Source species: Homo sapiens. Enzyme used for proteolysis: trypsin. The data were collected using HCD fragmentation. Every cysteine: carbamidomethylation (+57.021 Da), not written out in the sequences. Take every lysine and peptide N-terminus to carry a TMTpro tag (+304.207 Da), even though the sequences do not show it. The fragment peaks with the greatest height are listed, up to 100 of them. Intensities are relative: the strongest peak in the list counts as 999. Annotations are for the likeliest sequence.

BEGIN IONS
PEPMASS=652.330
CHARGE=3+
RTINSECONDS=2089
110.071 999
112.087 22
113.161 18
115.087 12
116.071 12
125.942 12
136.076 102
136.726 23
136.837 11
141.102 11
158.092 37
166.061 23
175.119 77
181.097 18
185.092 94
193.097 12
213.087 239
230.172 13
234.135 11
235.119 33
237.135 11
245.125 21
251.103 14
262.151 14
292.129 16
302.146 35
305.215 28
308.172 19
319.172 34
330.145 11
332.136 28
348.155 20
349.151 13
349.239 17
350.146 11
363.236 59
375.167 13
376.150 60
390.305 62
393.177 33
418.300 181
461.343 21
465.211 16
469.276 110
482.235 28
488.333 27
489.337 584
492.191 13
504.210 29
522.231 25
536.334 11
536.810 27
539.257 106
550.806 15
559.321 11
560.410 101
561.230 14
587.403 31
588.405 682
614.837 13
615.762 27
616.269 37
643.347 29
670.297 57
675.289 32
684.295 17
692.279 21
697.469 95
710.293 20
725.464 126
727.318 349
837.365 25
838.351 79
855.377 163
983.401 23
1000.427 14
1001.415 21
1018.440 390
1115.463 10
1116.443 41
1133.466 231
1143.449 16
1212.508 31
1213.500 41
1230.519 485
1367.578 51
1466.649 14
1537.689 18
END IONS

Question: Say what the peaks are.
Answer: 110.071 -> immonium H | 588.405 -> b3+ | 489.337 -> b2+ | 1230.519 -> y11+ | 1018.440 -> y9+ | 727.318 -> y7+ | 213.087 -> internal-PD | 1133.466 -> y10+ | 418.300 -> b1+ | 855.377 -> y8+ | 725.464 -> b4+ | 469.276 -> b6++ | 539.257 -> y5+ | 136.076 -> immonium Y | 560.410 -> a3+ | 697.469 -> a4+ | 185.092 -> internal-PD-CO | 838.351 -> y8-NH3+ | 175.119 -> y1+ | 390.305 -> a1+ | 376.150 -> internal-PDY | 363.236 -> b4++ | 670.297 -> y6+ | 1367.578 -> y12+ | 1116.443 -> y10-NH3+ | 1213.500 -> y11-NH3+ | 616.269 -> y11++ iso1 | 158.092 -> y1-NH3+ | 302.146 -> y3-NH3+ | 319.172 -> y3+ | 235.119 -> internal-HP | 675.289 -> y12-H2O++ | 1212.508 -> y11-H2O+ | 504.210 -> internal-PDYQ | 643.347 -> b9++ | 482.235 -> y4+ | 305.215 -> cleaved tag | 615.762 -> y11++ | 522.231 -> y5-NH3+ | 837.365 -> y8-H2O+ | 112.087 -> immonium R-NH3 | 1001.415 -> y9-NH3+ | 461.343 -> a2+ | 245.125 -> y2-NH3+ | 710.293 -> y7-NH3+ | 308.172 -> internal-AVH | 1537.689 -> y14+ | 684.295 -> y12++ | 292.129 -> internal-YQ | 465.211 -> y4-NH3+ | 550.806 -> b7++ | 1466.649 -> y13+ | 262.151 -> y2+ | 1000.427 -> y9-H2O+ | 561.230 -> internal-PDYQG | 349.151 -> internal-YQG | 614.837 -> b8++ | 350.146 -> internal-HPD | 237.135 -> internal-VH | 1115.463 -> y10-H2O+

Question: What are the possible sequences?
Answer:
* IAVHPDYQGMGYGSR | 99%

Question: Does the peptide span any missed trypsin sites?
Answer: None were missed.